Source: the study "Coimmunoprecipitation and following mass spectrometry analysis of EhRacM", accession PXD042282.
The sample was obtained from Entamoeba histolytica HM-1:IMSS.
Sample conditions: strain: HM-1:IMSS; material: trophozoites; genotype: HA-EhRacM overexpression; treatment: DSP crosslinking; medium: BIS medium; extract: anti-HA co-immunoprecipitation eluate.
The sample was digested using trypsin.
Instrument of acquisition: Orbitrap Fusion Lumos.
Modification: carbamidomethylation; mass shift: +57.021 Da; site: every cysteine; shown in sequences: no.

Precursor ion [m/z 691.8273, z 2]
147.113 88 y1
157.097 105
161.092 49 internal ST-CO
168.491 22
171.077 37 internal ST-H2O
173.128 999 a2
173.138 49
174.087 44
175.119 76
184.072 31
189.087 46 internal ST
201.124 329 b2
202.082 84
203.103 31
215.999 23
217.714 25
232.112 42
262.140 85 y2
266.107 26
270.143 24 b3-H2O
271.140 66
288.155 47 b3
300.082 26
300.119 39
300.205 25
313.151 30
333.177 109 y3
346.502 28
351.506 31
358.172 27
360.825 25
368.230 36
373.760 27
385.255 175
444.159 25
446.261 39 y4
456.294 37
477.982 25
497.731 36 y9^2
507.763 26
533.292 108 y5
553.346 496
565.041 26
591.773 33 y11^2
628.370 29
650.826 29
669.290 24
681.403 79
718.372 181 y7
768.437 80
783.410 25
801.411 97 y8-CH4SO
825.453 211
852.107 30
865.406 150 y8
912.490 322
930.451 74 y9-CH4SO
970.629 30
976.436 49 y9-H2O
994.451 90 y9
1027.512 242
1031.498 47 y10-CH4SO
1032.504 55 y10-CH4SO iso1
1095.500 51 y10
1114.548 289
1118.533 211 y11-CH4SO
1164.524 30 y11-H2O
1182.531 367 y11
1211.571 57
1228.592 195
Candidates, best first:
1) TVSTEM(ox)GQSLADK | secure, 99%
Formula: C55H95N15O24S; Error: +0.4 ppm; Intensity explained: 50%; Cleavages seen: 10 of 12; Protein: Rab family GTPase (EHI_065790, A0A8U0WP79); Location: 135-147; Organism: Entamoeba histolytica; Measured neutral mass: 1381.640 Da; Order taken from the database: T1-V2, G7-Q8